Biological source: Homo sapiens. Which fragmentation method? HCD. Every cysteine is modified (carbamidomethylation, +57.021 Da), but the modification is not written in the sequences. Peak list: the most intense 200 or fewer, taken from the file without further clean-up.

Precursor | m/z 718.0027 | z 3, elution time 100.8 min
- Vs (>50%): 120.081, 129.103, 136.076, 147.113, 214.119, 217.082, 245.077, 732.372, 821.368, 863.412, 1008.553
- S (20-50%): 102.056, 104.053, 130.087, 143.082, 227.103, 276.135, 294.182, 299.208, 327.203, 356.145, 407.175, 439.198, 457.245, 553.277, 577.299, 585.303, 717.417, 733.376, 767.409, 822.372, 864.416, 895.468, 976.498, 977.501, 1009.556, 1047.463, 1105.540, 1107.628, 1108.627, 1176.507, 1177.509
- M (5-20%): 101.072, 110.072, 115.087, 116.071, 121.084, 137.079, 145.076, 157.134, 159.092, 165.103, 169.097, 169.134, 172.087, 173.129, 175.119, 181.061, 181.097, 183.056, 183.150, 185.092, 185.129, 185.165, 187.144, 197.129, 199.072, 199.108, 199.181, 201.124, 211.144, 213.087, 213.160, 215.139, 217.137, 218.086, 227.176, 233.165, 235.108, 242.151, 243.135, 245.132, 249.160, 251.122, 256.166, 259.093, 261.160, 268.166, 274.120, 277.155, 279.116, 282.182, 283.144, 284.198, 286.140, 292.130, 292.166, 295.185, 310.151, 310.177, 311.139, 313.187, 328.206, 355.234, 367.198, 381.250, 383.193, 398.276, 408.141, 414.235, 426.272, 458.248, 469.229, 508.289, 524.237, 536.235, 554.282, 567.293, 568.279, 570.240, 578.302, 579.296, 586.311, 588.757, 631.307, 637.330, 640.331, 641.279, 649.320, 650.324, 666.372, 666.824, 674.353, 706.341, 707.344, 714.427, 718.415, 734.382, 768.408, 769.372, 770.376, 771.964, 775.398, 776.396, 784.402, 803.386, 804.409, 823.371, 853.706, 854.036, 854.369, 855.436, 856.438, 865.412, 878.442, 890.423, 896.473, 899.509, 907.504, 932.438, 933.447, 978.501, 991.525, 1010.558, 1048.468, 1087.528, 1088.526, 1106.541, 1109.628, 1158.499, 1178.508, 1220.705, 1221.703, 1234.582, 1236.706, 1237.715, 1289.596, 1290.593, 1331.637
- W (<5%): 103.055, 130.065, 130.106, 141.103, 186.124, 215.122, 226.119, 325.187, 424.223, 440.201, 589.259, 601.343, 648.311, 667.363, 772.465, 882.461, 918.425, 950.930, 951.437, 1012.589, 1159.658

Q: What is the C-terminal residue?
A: Lysine (K).

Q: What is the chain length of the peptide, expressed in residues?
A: 17 amino acid residues.

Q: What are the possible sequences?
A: {"DEYKLGDPEELMFQYFK": "99%"}

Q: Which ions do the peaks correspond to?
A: 101.072 -> imm(Q), 102.056 -> imm(E), 104.053 -> imm(M), 120.081 -> imm(F), 121.084 -> imm(F) isotope, 129.103 -> y1-H2O, 130.087 -> y1-NH3, 130.106 -> y1-H2O isotope, 136.076 -> imm(Y), 137.079 -> imm(Y) isotope, 147.113 -> y1, 185.092 -> int. DP-CO, 199.108 -> int. PE-CO, 213.087 -> int. DP, 215.139 -> int. EL-CO, 217.082 -> a2, 217.137 -> int. LM-CO, 218.086 -> a2 isotope, 227.103 -> int. PE, 243.135 -> int. EL, 245.077 -> b2, 245.132 -> int. LM, 251.122 -> int. MF-CO, 259.093 -> int. EE, 276.135 -> int. FQ, 277.155 -> y2-NH3, 279.116 -> int. MF, 283.144 -> int. YF-CO, 286.140 -> int. LGD, 292.130 -> int. QY, 292.166 -> int. YK, 294.182 -> y2, 295.185 -> y2 isotope, 299.208 -> int. KLG, 311.139 -> int. YF, 356.145 -> int. PEE, 383.193 -> int. LGDP, 407.175 -> int. MFQ, 408.141 -> b3, 414.235 -> int. KLGD, 439.198 -> int. FQY, 440.201 -> int. FQY isotope, 457.245 -> y3, 458.248 -> y3 isotope, 469.229 -> int. PEEL, 524.237 -> b9^2, 536.235 -> b4, 553.277 -> y8^2, 567.293 -> y4-H2O, 568.279 -> y4-NH3, 570.240 -> int. MFQY, 585.303 -> y4, 586.311 -> y4 isotope, 588.757 -> b10^2, 589.259 -> b10^2 isotope, 631.307 -> b5-H2O, 649.320 -> b5, 650.324 -> b5 isotope, 706.341 -> b6, 707.344 -> b6 isotope, 732.372 -> y5, 733.376 -> y5 isotope, 734.382 -> y5 2nd isotope, 821.368 -> b7, 822.372 -> b7 isotope, 823.371 -> b7 2nd isotope, 863.412 -> y6, 864.416 -> y6 isotope, 865.412 -> y6 2nd isotope, 890.423 -> a8, 918.425 -> b8, 976.498 -> y7, 977.501 -> y7 isotope, 978.501 -> y7 2nd isotope, 1047.463 -> b9, 1048.468 -> b9 isotope, 1087.528 -> y8-H2O, 1088.526 -> y8-H2O isotope, 1105.540 -> y8, 1106.541 -> y8 isotope, 1158.499 -> b10-H2O, 1176.507 -> b10, 1177.509 -> b10 isotope, 1178.508 -> b10 2nd isotope, 1234.582 -> y9, 1289.596 -> b11, 1290.593 -> b11 isotope, 1331.637 -> y10

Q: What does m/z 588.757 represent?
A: What appears at m/z 588.757 is b10^2, namely the first 10 residues (DEYKLGDPEE), charge 2+.

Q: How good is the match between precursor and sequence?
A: The calculated value is m/z 718.0030, and the resulting error is -0.4 ppm.

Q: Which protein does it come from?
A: N-alpha-acetyltransferase 25, NatB auxiliary subunit (NAA25, Q14CX7), residues 341 to 357.